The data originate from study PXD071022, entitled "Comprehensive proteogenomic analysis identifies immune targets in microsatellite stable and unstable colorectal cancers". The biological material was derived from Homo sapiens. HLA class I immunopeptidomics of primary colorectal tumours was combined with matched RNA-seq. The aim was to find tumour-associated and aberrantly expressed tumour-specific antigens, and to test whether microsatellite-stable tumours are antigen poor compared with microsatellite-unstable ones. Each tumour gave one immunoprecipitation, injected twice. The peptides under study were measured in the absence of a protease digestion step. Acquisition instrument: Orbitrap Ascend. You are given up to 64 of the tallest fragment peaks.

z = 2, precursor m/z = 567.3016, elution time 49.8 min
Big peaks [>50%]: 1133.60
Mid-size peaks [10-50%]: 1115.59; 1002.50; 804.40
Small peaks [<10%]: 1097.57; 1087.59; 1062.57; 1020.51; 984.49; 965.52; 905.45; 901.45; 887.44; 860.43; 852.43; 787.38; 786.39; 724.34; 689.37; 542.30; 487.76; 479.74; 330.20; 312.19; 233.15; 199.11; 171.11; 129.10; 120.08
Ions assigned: 1133.60 [precursor] | 804.40 [b6] | 1002.50 [b8] | 330.20 [y3] | 984.49 [b8-H2O] | 901.45 [b7] | 689.37 [b5] | 786.39 [b6-H2O] | 199.11 [internal PT] | 787.38 [b6-NH3] | 171.11 [internal PT-CO] | 542.30 [b4] | 233.15 [y2] | 120.08 [imm(F)] | 312.19 [y3-H2O]
Match: RQKEFDPTI - 99%
Mods: none | Chemical formula: C50H80N14O16 | Bonds covered: 5 of 8 | Organism: Homo sapiens